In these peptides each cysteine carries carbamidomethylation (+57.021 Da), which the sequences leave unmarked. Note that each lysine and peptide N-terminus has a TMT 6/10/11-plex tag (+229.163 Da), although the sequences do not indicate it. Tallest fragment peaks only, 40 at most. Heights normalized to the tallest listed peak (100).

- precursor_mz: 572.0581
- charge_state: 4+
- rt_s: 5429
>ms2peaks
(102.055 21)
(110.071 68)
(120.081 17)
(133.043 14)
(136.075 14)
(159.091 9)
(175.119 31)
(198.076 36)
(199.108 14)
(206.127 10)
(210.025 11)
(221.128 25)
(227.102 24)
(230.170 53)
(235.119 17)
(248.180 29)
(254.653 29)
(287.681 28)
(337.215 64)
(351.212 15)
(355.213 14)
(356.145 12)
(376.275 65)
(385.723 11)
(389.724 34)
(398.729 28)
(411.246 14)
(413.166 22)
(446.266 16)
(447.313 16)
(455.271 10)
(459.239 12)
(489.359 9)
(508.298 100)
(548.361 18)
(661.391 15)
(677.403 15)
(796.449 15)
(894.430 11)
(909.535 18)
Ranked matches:
* TLQHSLPEEGVELDPHVR | very likely, 90%
Modifications: only the fixed ones | Chemical formula: C97[13C]4H162N27[15N]O32 | Precursor mass error: +0.8 ppm | Cleavages seen: 6 of 17 | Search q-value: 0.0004 | Protein's organism: Mus musculus | Order not fixed by the main ion series: T1-H4, P7-D14, H16-V17
Peak assignments:
* 508.30 = y4
* 110.07 = immonium H
* 230.17 = cleaved tag
* 389.72 = b5-H2O++
* 175.12 = y1
* 254.65 = y4++
* 398.73 = b5++
* 413.17 = internal PEEG
* 102.06 = immonium E
* 909.54 = b6
* 446.27 = b6-H2O++
* 796.45 = b5
* 411.25 = y3
* 355.21 = b4++
* 356.15 = internal PEE
* 455.27 = b6++
* 206.13 = y3++

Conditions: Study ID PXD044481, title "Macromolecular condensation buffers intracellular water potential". The sample was taken from Mus musculus. Peptides were produced with trypsin as the protease. The mass spectrometer used was Q Exactive, with HCD as the fragmentation method.